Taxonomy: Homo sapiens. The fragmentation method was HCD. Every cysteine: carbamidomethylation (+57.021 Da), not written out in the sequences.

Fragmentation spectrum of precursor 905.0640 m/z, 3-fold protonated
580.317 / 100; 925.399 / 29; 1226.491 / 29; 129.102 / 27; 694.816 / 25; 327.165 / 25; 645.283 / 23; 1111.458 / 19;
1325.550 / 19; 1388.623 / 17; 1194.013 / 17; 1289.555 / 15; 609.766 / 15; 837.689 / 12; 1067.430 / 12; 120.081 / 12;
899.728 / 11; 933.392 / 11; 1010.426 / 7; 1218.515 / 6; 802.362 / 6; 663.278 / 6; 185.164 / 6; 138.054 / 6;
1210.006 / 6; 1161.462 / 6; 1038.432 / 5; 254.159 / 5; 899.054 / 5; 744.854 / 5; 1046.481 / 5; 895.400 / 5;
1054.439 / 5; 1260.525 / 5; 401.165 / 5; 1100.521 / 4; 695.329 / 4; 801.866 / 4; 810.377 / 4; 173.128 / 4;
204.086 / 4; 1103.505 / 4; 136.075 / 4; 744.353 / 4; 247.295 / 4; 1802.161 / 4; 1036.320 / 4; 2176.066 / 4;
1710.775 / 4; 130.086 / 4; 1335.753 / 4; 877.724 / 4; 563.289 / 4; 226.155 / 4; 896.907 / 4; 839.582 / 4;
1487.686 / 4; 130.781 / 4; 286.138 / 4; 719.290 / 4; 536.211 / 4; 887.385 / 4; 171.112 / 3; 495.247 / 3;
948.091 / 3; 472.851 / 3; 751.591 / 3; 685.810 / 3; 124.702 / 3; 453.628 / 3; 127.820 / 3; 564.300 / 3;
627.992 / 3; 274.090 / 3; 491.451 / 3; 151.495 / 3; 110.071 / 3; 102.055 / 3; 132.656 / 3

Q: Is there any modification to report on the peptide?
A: Yes, it has deamidation on N19.

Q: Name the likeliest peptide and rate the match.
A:
#1 KPSAGDDFDLGDAVVDGEN(deam)DDPRPPN, probability 0.99

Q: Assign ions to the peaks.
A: 580.317 = y5 | 925.399 = y8 | 1226.491 = y11 | 694.816 = b14 2+ | 327.165 = y3 | 645.283 = b13 2+ | 1111.458 = y10 | 1325.550 = y12 | 1388.623 = b14 | 1194.013 = b23 2+ | 1289.555 = b13 | 609.766 = b12 2+ | 1067.430 = b21 2+ | 120.081 = F immonium | 933.392 = b9 | 1218.515 = b12 | 802.362 = b16 2+ isotope | 663.278 = y12 2+ | 254.159 = int. PR | 899.054 = prec-H2O 3+ | 744.854 = b15 2+ isotope | 1046.481 = b10 | 1054.439 = y9 | 401.165 = int. DLGD | 801.866 = b16 2+ | 810.377 = y7 | 1103.505 = b11 | 744.353 = b15 2+ | 563.289 = y5-NH3 | 226.155 = b2 | 1487.686 = b15 | 286.138 = int. DLG | 171.112 = int. LG | 685.810 = b14-H2O 2+ | 102.055 = E immonium